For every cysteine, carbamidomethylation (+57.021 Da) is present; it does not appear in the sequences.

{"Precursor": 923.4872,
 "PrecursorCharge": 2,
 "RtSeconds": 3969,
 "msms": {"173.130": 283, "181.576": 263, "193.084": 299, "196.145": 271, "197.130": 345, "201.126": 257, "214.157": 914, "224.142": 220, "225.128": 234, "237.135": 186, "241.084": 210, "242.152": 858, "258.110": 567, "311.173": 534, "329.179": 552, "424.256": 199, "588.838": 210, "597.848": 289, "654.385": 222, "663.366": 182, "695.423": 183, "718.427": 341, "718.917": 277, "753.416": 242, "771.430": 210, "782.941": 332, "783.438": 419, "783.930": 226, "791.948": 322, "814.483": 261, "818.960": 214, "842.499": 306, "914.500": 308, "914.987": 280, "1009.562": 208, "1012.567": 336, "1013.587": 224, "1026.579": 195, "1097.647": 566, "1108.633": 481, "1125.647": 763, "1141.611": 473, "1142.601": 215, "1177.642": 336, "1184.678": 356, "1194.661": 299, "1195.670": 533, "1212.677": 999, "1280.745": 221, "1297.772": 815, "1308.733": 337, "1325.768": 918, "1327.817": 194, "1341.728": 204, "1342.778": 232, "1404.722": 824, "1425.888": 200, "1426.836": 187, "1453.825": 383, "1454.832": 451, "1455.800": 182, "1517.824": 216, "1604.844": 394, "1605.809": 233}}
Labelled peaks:
| m/z | ion |
|---|---|
| 193.084 | y2 +SS |
| 1404.722 | y13 |
| 1517.824 | y14 +L |
| 1604.844 | y15 +S |
| 242.152 | b2 +QL |
| 329.179 | b3 +S |
| 695.423 | b6 +LPR |
| 842.499 | b7 +F |
| 1026.579 | b9 +PS |
| 1125.647 | b10 +V |
| 1212.677 | b11 +S |
| 1325.768 | b12 +L |
| 1453.825 | b13 +Q |
| 791.948 | b14(2+) +E |
| 224.142 | b2-18 |
| 225.128 | b2-17 |
| 311.173 | b3-18 |
| 424.256 | b4-18 |
| 1009.562 | b9-17 |
| 1108.633 | b10-17 |
| 1194.661 | b11-18 |
| 1195.670 | b11-17 |
| 597.848 | b11-18(2+) |
| 1308.733 | b12-17 |
| 654.385 | b12-18(2+) |
| 782.941 | b14-18(2+) |
| 783.438 | b14-17(2+) |
| 214.157 | a2 |
| 1297.772 | a12 |
| 914.500 | precursor-18(2+) |
| 914.987 | precursor-17(2+) |
| 173.130 | internal LS-28 |
| 201.126 | internal LS |
| 258.110 | internal QE |
| 1454.832 | b13 isotope |
Proposed peptides:
- QLSLPRFPSVSLQEASS: 0.99
Modifications: none; Precursor error: -1.8 ppm; Backbone bonds with an ion: 12 of 16; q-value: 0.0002; Source protein: Proline-rich protein 4 (PRR4, Q16378); Protein positions: 101-117; Organism: Homo sapiens; Precursor neutral mass: 1844.960 Da; Stretches of unproven order: Q1-L2, P5-R6, P8-S9

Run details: Sample organism: Homo sapiens. Was there a digestion step? No, the peptides were measured without protease treatment. Peptides were fragmented with HCD and the spectra were recorded on Orbitrap Eclipse.